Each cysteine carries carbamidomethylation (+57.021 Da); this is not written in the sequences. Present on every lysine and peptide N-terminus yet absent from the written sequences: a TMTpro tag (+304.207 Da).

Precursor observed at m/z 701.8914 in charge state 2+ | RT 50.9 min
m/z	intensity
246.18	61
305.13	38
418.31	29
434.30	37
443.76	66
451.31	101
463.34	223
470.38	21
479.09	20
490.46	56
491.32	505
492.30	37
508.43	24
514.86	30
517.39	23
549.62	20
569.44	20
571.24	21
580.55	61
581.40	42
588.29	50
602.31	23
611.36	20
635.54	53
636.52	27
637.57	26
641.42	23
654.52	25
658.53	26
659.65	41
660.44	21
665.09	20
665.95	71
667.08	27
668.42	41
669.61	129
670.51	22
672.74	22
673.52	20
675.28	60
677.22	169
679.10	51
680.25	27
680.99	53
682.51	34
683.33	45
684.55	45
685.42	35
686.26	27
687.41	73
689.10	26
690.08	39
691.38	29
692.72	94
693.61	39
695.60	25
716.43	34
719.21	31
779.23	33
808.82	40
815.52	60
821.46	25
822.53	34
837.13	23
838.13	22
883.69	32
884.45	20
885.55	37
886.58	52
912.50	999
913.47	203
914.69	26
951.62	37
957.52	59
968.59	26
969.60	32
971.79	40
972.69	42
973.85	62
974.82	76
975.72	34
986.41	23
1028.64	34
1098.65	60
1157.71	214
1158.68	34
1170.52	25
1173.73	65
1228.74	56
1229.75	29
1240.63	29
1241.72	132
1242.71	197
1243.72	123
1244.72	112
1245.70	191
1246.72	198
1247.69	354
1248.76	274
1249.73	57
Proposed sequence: WPVQAAAEAR (near certain, 99%)
PTMs: only the fixed ones
Precursor error: -0.5 ppm
Share of listed intensity explained: 37%
Observed mass: 1401.768 Da
Order not shown by the fragments: P2-V3, Q4-A5
Labelled peaks: y_2 (246.18) | y_7 (716.43) | y_9 (912.50) | b_1 (491.32) | b_3 (687.41) | b_5 (886.58) | b_6 (957.52) | b_7 (1028.64) | b_8 (1157.71) | b_9 (1228.74) | a_1 (463.34) | precursor-H2O++ (692.72) | b_1 isotope (492.30) | y_9 isotope (913.47) | b_8 isotope (1158.68) | b_9 isotope (1229.75)

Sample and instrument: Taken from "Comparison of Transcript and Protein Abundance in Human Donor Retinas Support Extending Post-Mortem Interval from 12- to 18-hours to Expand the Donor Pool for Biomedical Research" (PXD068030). The analysed material came from Homo sapiens. Recorded for this sample: material: retina (macular punch inferior to fovea); mixed in multiplex: post-mortem interval 12 h and 18 h, 7 donors; fraction: high pH fraction 26% acetonitrile. The peptides come from proteins digested with trypsin. Measured on Orbitrap Eclipse (CID). Fragment masses are of low resolution, good to about 0.5 m/z.